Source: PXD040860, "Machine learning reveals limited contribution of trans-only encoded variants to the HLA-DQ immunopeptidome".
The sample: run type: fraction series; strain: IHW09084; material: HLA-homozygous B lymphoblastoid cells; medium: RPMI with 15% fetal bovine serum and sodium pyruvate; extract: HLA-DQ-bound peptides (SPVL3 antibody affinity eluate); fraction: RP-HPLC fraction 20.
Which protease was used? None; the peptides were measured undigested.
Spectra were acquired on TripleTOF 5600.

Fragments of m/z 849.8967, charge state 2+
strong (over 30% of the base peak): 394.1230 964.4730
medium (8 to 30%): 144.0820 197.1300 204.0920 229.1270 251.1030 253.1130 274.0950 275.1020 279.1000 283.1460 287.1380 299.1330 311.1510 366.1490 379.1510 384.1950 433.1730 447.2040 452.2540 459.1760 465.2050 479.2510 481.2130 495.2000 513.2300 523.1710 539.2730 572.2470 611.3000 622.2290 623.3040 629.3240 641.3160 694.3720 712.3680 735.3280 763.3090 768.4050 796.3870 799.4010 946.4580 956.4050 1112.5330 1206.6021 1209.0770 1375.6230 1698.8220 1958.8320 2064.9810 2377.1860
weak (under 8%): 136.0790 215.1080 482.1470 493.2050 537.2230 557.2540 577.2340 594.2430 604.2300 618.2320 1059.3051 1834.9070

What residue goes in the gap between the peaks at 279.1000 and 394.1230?
The gap is 115.0230, which matches aspartate (D), residue mass 115.0269.

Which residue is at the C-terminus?
That is phenylalanine (F).

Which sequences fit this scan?
YDDVEIPANTEKASF
ID confidence: 99%
Other possibilities: nothing close

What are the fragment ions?
251.1030 a2, 279.1000 b2, 394.1230 b3, 452.2540 y4, 459.1760 int. DDVE, 513.2300 int. PANTE, 539.2730 y10^2, 594.2430 a5, 604.2300 b5-18, 622.2290 b5, 735.3280 b6, 796.3870 y7, 946.4580 y9-18, 964.4730 y9, 1206.6021 y11, 1375.6230 b12